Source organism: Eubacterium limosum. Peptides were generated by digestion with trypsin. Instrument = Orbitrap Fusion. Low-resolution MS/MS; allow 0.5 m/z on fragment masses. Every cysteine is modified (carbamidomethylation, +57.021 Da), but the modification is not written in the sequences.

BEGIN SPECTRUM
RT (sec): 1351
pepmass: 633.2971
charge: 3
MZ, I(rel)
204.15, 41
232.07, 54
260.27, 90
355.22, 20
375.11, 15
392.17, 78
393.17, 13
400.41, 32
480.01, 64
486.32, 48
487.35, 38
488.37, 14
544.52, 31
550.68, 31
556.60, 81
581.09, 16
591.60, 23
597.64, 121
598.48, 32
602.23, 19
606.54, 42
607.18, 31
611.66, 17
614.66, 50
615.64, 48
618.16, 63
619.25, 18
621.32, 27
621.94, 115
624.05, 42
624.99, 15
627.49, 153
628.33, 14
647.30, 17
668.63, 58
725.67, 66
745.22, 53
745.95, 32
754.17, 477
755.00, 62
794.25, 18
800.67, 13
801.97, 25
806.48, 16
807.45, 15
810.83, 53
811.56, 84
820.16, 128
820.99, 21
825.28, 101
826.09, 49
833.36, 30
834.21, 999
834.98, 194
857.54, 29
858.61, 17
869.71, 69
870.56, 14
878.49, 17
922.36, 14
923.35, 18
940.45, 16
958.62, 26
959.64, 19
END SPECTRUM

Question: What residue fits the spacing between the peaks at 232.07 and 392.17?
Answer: Spacing 160.10 -> cysteine (C) with carbamidomethylation, residue mass 160.03.

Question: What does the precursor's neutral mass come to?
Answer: Take the m/z, subtract 1.00728, multiply what remains by 3, and you get 1896.869 Da.

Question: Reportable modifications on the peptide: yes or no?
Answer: No modification to report.

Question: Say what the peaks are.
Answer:
  204.15 a2
  232.07 b2
  260.27 y2
  392.17 b3
  393.17 b3 iso1
  480.01 y9^2+
  486.32 y4
  544.52 y10^2+
  556.60 y15^3+
  618.16 y11^2+
  627.49 precursor-H2O^3+
  668.63 y12^2+
  725.67 y13^2+
  754.17 y14^2+
  820.16 b15^2+
  825.28 y15-H2O^2+ or y15-NH3^2+
  834.21 y15^2+
  857.54 y8
  858.61 y8 iso1
  869.71 y16^2+
  958.62 y9
  959.64 y9 iso1

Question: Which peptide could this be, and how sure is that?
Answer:
  CACGNTFETGSVKPELK | 99%